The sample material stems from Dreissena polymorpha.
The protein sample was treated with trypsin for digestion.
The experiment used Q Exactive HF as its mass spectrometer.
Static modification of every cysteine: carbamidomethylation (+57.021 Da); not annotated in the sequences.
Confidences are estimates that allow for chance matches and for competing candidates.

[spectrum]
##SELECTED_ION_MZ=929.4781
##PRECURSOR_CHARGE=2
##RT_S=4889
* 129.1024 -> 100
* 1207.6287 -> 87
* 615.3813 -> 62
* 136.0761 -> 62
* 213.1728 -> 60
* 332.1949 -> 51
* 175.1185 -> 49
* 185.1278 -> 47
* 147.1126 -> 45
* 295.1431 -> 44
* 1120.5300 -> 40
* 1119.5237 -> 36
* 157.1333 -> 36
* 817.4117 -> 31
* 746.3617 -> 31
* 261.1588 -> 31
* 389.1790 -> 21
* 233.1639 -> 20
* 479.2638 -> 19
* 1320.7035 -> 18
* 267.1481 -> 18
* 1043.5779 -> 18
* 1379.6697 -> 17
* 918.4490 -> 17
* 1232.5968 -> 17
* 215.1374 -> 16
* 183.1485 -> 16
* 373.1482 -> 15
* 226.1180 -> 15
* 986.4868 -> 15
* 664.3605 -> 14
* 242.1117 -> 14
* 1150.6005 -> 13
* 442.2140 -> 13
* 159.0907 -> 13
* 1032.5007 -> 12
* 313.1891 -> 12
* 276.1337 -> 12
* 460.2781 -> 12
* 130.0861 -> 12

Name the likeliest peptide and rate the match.
AIFFFLSNTAGNDIAEK
P(correct): 90%

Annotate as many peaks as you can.
- y1-H2O, 129.1024
- y1-NH3, 130.0861
- y1, 147.1126
- a2, 157.1333
- b2, 185.1278
- b3, 332.1949
- int FFF, 442.2140
- y4, 460.2781
- b4, 479.2638
- y7, 746.3617
- y8, 817.4117
- y9, 918.4490
- y10, 1032.5007
- y11, 1119.5237
- y11 M+1, 1120.5300
- y12, 1232.5968
- y13, 1379.6697

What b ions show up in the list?
b2, b3 and b4.

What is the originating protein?
AAA+ ATPase domain-containing protein (DPMN_114583, A0A9D4QSZ5), residues 205 to 221 (not unique: other genes encoding it, 1).

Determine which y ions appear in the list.
y1, y4, y7, y8, y9, y10, y11, y12 and y13.